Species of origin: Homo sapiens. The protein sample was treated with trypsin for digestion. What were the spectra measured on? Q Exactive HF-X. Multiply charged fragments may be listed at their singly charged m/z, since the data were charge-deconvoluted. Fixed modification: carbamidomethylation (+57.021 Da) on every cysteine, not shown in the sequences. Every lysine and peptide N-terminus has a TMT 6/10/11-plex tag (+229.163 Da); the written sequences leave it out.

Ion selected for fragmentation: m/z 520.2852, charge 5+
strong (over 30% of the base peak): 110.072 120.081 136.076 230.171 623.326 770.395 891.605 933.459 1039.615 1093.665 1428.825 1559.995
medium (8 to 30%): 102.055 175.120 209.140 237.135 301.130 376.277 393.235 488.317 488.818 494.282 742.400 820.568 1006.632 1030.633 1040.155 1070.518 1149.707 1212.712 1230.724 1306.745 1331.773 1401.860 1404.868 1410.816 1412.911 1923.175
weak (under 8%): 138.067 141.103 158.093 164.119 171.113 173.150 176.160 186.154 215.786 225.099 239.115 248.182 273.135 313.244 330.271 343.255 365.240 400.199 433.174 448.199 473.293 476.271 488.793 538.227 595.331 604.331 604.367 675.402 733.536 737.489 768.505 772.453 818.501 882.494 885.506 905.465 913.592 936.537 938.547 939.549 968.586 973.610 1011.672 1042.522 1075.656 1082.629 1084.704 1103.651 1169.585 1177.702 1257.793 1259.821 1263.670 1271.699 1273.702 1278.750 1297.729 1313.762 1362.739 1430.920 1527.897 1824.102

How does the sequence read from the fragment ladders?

The precursor at m/z 520.2852 with charge 5+ has a neutral mass of 2596.390 Da.

Reading the y ions from the C-terminus, with water plus a proton (19.018) as the start:
y1 376.277: +357.259 = K(+229.16)
y2 733.536: +357.259 = K(+229.16)
y3 820.568: +87.032 = S
y4 891.605: +71.037 = A
y5 1006.632: +115.027 = D
y6 1093.665: +87.033 = S
y7 1230.724: +137.059 = H
y8 1331.773: +101.049 = T
y9 1428.825: +97.052 = P
y10 1527.897: +99.072 = V
From the last y ion to the whole peptide (MH+): 1069.50 = a gap, left open

b ions, from the N-terminus, starting at a proton (1.007):
b1 393.235: +392.228 = Y with the terminal +229.16
b2 494.282: +101.047 = T
b3 623.326: +129.044 = E
b4 770.395: +147.069 = F
b5 933.459: +163.064 = Y
b6 1070.518: +137.059 = H
b7 1169.585: +99.067 = V

Matched peptide: YTEFYHVPTHSDASKK. Calculated mass: 2596.389 Da.

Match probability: 99%
Assignments:
y1: 376.277
y2: 733.536
y3: 820.568
y4: 891.605
y5: 1006.632
y6: 1093.665
y7: 1230.724
y8: 1331.773
y9: 1428.825
y10: 1527.897
b1: 393.235
b2: 494.282
b3: 623.326
b4: 770.395
b5: 933.459
b6: 1070.518
b7: 1169.585
y6-H2O: 1075.656
y7-H2O: 1212.712
y8-H2O: 1313.762
y9-H2O: 1410.816
b2-H2O: 476.271
a1: 365.240
a3: 595.331
a4: 742.400
a5: 905.465
a6: 1042.522
int HV-CO: 209.140
int HS: 225.099
int HV: 237.135
int TH: 239.115
int YH-CO: 273.135
int YH: 301.130
int YHV: 400.199
int FYH: 448.199
int PTHSD: 538.227
immonium E: 102.055
immonium H: 110.072
immonium F: 120.081
immonium Y: 136.076
whole tag: 230.171